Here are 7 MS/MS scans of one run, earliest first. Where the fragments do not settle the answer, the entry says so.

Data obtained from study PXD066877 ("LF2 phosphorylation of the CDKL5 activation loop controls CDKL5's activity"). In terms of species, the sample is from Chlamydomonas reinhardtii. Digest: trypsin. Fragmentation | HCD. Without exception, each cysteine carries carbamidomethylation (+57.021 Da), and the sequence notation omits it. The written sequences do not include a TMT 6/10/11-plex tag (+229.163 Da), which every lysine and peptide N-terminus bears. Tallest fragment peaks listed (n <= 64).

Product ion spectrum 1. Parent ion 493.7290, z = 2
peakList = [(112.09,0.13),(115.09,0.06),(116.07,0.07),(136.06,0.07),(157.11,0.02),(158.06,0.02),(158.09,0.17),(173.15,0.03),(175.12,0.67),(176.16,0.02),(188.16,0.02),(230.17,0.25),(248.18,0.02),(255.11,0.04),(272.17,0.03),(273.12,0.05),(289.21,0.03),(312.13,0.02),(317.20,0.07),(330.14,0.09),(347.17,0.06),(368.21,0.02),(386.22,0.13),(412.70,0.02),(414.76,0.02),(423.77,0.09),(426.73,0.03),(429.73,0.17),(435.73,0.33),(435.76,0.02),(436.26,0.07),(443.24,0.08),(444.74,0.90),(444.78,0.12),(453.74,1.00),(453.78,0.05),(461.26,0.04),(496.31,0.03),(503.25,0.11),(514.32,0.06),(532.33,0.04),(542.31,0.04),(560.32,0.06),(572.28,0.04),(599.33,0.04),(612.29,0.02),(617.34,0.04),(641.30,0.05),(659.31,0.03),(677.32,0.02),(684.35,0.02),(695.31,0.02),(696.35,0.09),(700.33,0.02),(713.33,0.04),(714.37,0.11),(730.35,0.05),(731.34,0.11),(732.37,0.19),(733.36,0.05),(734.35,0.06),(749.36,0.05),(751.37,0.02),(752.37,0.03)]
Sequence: SS[+79.9663]GVGDR (secure)
Modifications: phosphorylation on S2
Molecular formula: C33[13C]4H65N11[15N]O17P
Precursor mass error: +0.2 ppm
Bonds covered: 4 of 6
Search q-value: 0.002
Order not fixed by the main ion series: G3-V4, G5-D6
Annotation: 112.09 [immonium R-NH3], 157.11 [y1-H2O], 158.09 [y1-NH3], 175.12 [y1], 230.17 [cleaved tag], 273.12 [y2-NH3], 289.21 [a1], 317.20 [b1], 330.14 [y3-NH3], 347.17 [y3], 386.22 [b2-H3PO4], 443.24 [b3-H3PO4], 444.74 [prec-H3PO4++], 503.25 [y5], 542.31 [b4-H3PO4], 572.28 [y6-H3PO4], 599.33 [b5-H3PO4], 714.37 [b6-H3PO4]

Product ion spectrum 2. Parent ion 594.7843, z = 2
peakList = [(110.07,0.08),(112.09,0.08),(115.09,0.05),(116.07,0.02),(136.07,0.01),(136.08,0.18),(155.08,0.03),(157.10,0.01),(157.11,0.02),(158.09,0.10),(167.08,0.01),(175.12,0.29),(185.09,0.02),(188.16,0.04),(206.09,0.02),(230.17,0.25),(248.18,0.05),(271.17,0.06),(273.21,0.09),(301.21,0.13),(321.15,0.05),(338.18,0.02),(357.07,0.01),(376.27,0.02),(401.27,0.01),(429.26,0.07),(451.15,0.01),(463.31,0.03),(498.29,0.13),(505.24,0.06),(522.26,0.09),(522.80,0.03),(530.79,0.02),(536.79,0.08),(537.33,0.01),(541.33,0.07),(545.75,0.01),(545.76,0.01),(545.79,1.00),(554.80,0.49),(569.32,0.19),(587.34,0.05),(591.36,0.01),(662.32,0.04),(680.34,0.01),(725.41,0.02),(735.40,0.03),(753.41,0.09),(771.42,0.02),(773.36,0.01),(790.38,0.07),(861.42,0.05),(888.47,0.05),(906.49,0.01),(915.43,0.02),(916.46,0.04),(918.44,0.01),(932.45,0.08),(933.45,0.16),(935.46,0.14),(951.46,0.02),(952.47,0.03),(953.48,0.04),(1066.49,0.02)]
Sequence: AQS[+79.9663]APSYR (secure)
Modifications: phosphorylation on S3
Molecular formula: C45[13C]4H79N13[15N]O18P
Precursor mass error: +0.1 ppm
Bonds covered: 5 of 7
Order not fixed by the main ion series: S3-A4, P5-S6
Annotation: 112.09 [immonium R-NH3], 136.08 [immonium Y], 157.10 [internal PS-CO], 157.11 [y1-H2O], 158.09 [y1-NH3], 167.08 [internal PS-H2O], 175.12 [y1], 185.09 [internal PS], 230.17 [cleaved tag], 273.21 [a1], 301.21 [b1], 321.15 [y2-NH3], 338.18 [y2], 401.27 [a2], 429.26 [b2], 498.29 [b3-H3PO4], 505.24 [y4-NH3], 522.26 [y4], 545.79 [prec-H3PO4++], 569.32 [b4-H3PO4], 662.32 [y6-H3PO4], 753.41 [b6-H3PO4], 790.38 [y7-H3PO4], 916.46 [b7-H3PO4]

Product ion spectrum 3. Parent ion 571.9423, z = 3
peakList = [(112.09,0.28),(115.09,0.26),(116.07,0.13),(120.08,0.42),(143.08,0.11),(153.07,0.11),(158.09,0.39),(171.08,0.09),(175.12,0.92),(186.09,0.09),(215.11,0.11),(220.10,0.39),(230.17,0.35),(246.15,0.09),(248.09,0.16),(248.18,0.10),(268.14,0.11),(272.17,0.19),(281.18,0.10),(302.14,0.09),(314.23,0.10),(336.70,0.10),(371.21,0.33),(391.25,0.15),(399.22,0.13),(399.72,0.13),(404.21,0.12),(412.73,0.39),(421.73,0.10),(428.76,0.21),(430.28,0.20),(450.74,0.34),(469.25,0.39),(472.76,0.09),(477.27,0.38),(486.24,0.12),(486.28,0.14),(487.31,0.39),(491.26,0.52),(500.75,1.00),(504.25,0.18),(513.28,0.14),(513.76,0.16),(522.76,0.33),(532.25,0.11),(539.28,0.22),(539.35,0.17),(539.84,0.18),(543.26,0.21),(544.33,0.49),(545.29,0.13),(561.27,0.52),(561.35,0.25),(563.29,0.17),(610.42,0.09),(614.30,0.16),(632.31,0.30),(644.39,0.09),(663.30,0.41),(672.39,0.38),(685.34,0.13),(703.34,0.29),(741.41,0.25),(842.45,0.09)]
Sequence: SLGGQS[+79.9663]TAAAGGGASGR (favoured); SLGGQST[+79.9663]AAAGGGASGR (outside chance)
The peaks do not settle the modification site.
Annotation (first sequence): 112.09 [immonium R-NH3], 158.09 [y1-NH3], 175.12 [y1], 186.09 [internal AGG], 215.11 [y2-NH3], 230.17 [cleaved tag], 302.14 [y3-NH3], 430.28 [b2], 486.24 [y6-H2O], 487.31 [b3], 504.25 [y6], 539.28 [prec-H3PO4+++], 543.26 [y7-H2O], 544.33 [b4], 561.27 [y7], 614.30 [y8-H2O], 632.31 [y8], 644.39 [a5], 672.39 [b5], 685.34 [y9-H2O], 703.34 [y9], 741.41 [b6-H3PO4], 842.45 [b7-H3PO4]

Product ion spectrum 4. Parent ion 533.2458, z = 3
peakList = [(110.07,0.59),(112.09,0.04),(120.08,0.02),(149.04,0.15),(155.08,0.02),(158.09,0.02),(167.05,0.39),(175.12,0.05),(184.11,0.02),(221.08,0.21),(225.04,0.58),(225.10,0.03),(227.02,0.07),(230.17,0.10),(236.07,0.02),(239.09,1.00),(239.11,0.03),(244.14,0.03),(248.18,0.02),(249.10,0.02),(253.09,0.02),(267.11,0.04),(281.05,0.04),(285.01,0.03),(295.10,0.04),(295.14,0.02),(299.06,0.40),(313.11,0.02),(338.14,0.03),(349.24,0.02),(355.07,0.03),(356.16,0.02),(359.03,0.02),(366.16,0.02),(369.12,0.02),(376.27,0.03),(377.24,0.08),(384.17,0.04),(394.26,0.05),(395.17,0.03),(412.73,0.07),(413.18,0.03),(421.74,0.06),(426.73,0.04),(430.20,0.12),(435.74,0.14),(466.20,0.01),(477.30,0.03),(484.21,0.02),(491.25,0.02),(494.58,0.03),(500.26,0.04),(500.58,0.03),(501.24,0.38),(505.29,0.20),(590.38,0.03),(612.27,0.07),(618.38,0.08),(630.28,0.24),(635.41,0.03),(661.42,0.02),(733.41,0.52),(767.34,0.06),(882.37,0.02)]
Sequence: FQLDHEAGES[+79.9663]R (secure)
Modifications: phosphorylation on S10
Molecular formula: C62[13C]4H102N18[15N]O25P
Precursor mass error: +1.2 ppm
Bonds covered: 7 of 10
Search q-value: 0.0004
Order not fixed by the main ion series: A7-S10
Annotation: 110.07 [immonium H], 112.09 [immonium R-NH3], 120.08 [immonium F], 158.09 [y1-NH3], 175.12 [y1], 225.10 [internal DH-CO], 230.17 [cleaved tag], 239.11 [internal HE-CO], 244.14 [y2-H3PO4], 249.10 [internal HE-H2O], 253.09 [internal DH], 267.11 [internal HE], 338.14 [internal HEA], 349.24 [a1], 377.24 [b1], 384.17 [y7-H3PO4++], 395.17 [internal HEAG], 426.73 [b5-H2O++], 430.20 [y4-H3PO4], 435.74 [b5++], 477.30 [a2], 491.25 [b6-H2O++], 500.26 [b6++], 500.58 [prec-H3PO4+++], 501.24 [y5-H3PO4], 505.29 [b2], 590.38 [a3], 618.38 [b3], 630.28 [y6-H3PO4], 733.41 [b4], 767.34 [y7-H3PO4], 882.37 [y8-H3PO4]

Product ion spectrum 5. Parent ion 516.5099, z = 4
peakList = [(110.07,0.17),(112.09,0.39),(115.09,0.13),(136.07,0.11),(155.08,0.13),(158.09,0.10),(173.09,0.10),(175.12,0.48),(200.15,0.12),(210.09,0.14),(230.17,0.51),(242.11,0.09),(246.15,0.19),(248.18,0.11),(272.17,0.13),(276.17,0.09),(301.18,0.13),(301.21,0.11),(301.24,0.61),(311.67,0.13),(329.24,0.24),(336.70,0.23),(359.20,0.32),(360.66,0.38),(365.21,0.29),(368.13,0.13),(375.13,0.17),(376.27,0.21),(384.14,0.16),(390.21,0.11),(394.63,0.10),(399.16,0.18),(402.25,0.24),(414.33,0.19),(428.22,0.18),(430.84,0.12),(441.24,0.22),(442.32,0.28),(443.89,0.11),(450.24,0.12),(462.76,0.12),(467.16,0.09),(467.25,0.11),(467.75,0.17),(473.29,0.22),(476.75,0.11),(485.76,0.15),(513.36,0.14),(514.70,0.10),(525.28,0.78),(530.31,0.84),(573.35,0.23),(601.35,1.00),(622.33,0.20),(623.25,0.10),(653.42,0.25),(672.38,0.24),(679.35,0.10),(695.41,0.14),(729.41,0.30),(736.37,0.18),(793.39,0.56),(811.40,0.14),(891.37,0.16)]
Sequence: TAAGAAGSTAAIGGGPPS[+79.9663]PSR (probable)
Modifications: phosphorylation on S18
Molecular formula: C80[13C]4H141N25[15N]O32P
Precursor mass error: +2.8 ppm
Bonds covered: 11 of 20
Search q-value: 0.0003
Order not fixed by the main ion series: T1-A2, S8-I12, P17-S18, P19-S20
Annotation: 112.09 [immonium R-NH3], 155.08 [internal GP], 158.09 [y1-NH3], 173.09 [internal TA], 175.12 [y1], 230.17 [cleaved tag], 311.67 [y6-H3PO4++], 359.20 [y3], 360.66 [y6++], 402.25 [b2], 428.22 [y4-H3PO4], 473.29 [b3], 525.28 [y5-H3PO4], 530.31 [b4], 573.35 [a5], 601.35 [b5], 622.33 [y6-H3PO4], 623.25 [y5], 672.38 [b6], 679.35 [y7-H3PO4], 729.41 [b7], 736.37 [y8-H3PO4], 793.39 [y9-H3PO4], 891.37 [y9]

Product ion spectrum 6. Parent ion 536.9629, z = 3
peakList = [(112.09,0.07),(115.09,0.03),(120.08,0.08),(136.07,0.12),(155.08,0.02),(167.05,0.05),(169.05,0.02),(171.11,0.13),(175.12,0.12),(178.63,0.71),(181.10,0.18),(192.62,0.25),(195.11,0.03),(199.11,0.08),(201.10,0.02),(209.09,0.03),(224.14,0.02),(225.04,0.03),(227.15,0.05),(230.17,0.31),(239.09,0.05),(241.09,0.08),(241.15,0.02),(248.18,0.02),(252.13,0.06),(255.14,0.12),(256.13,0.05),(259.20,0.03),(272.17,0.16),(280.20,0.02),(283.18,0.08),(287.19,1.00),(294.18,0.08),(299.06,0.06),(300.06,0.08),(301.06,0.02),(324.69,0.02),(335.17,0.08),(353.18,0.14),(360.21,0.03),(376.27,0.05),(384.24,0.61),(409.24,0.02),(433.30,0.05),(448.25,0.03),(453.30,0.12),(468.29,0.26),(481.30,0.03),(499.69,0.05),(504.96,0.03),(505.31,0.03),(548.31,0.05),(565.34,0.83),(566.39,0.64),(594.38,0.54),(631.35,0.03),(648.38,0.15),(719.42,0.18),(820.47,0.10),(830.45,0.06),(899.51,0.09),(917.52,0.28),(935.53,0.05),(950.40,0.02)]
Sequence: GPPLPTAT[+79.9663]PPVPR (secure)
Modifications: phosphorylation on T8
Molecular formula: C68[13C]4H119N17[15N]O21P
Precursor mass error: +1.8 ppm
Bonds covered: 8 of 12
Order not fixed by the main ion series: P5-T8, P10-V11
Annotation: 112.09 [immonium R-NH3], 171.11 [internal PT-CO], 175.12 [y1], 181.10 [internal PT-H2O], 195.11 [internal PP], 199.11 [internal PT], 230.17 [cleaved tag], 255.14 [y2-NH3], 259.20 [a1], 272.17 [y2], 283.18 [y5++], 287.19 [b1], 294.18 [internal PPV], 324.69 [y6-H3PO4++], 360.21 [y7-H3PO4++], 384.24 [b2], 409.24 [internal PLPT], 453.30 [a3], 468.29 [y4], 481.30 [b3], 548.31 [y5-NH3], 565.34 [y5], 566.39 [a4], 594.38 [b4], 648.38 [y6-H3PO4], 719.42 [y7-H3PO4], 820.47 [y8-H3PO4], 917.52 [y9-H3PO4]

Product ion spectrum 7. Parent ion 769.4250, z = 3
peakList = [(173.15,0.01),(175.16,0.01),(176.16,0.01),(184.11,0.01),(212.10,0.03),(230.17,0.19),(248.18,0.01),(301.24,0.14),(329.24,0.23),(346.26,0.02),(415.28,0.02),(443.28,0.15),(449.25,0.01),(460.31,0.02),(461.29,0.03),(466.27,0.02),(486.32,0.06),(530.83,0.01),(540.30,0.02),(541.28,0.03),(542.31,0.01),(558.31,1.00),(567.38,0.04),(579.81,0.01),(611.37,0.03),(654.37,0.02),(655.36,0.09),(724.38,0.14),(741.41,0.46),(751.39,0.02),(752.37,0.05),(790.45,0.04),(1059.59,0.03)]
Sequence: RPSALGLAT[+79.9663]APTAPGGLPPPR (uncertain); RPS[+79.9663]ALGLATAPTAPGGLPPPR (outside chance); RPSALGLATAPT[+79.9663]APGGLPPPR (outside chance)
The peaks do not settle the modification site.
Annotation (first sequence): 230.17 [cleaved tag], 449.25 [y4-NH3], 466.27 [y4], 579.81 [b9-H2O++], 790.45 [y8], 1059.59 [y11]